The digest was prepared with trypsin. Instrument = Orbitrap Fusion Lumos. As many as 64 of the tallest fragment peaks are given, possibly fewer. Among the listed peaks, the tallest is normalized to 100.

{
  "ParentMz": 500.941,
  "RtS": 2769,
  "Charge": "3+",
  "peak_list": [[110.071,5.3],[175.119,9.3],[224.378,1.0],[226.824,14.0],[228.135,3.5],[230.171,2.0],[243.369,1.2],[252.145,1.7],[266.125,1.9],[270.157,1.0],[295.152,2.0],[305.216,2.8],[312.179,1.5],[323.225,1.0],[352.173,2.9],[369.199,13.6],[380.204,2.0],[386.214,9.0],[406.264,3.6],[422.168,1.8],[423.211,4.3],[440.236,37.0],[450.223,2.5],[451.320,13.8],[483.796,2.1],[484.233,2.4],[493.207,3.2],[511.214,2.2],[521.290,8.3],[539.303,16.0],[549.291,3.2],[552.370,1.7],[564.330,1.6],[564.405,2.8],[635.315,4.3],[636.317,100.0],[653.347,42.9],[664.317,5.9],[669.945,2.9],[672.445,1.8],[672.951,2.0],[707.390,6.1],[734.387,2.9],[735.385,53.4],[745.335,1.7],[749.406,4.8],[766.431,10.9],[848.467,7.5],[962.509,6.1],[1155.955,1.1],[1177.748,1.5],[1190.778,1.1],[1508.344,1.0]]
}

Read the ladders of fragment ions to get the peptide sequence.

The precursor has m/z 500.941 and charge 3+, which gives a neutral mass of 1499.801 Da.

The y series goes from the C-terminus, and its starting value is water plus a proton (19.018):
y1 175.119: +156.101 = R
y2 312.179: +137.060 = H
y3 369.199: +57.020 = G
y4 440.236: +71.037 = A
y5 539.303: +99.067 = V
y6 653.347: +114.044 = N
y7 766.431: +113.084 = L/I
Taking the last y ion from MH+ leaves 734.38 = a gap that this step does not resolve

b ions, from the N-terminus, starting at a proton (1.007):
b1 406.264: +405.257 = T with the terminal +304.21
b2 521.290: +115.026 = D
b3 636.317: +115.027 = D
b4 735.385: +99.068 = V
b5 848.467: +113.082 = L/I
b6 962.509: +114.042 = N

This spectrum was matched to [TMTpro]-TDDVINVAGHR, which has a computed mass of 1499.802 Da. Telling L from I takes more than these masses.

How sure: high, 99%
Assignments: 175.12: y1, 312.18: y2, 369.20: y3, 440.24: y4, 539.30: y5, 270.16: y5++, 653.35: y6, 766.43: y7, 406.26: b1, 521.29: b2, 636.32: b3, 735.39: b4, 848.47: b5, 962.51: b6, 295.15: y2-NH3, 352.17: y3-NH3, 423.21: y4-NH3, 749.41: y7-NH3, 707.39: a4, 228.14: int IN, 266.13: int AGH, 110.07: Imm-H, 305.22: tag ion